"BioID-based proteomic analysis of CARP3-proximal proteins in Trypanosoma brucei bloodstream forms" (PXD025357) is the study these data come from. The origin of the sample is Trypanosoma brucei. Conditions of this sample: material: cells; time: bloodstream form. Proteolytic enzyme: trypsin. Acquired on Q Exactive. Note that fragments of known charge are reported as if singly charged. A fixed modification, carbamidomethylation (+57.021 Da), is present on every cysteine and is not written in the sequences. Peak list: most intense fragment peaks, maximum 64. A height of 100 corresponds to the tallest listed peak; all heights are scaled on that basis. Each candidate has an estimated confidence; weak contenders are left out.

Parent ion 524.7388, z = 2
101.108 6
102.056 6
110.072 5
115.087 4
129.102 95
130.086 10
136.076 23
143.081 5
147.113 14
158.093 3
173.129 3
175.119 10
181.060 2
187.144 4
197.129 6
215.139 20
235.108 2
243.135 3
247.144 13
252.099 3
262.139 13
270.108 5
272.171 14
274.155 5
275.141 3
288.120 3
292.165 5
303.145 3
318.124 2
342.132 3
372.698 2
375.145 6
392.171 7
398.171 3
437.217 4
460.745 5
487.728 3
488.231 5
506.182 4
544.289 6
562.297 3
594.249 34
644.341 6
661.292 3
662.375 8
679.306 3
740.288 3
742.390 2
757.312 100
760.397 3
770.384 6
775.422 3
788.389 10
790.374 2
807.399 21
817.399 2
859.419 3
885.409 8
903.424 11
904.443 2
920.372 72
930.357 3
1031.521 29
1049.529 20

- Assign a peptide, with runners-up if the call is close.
  KYYAMGCR
How sure: almost certain, 99%

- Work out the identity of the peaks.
  101.11 -> a1; 136.08 -> imm(Y); 158.09 -> y1-NH3; 175.12 -> y1; 235.11 -> internal YA; 274.16 -> b2-H2O; 275.14 -> b2-NH3; 292.17 -> b2; 318.12 -> y2-NH3; 375.15 -> y3-NH3; 392.17 -> y3; 398.17 -> internal YYA; 437.22 -> b3-H2O; 506.18 -> y4-NH3; 594.25 -> y5; 740.29 -> y6-NH3; 757.31 -> y6; 920.37 -> y7

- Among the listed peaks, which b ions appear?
  b2.

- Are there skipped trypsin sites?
  1 altogether: after K1.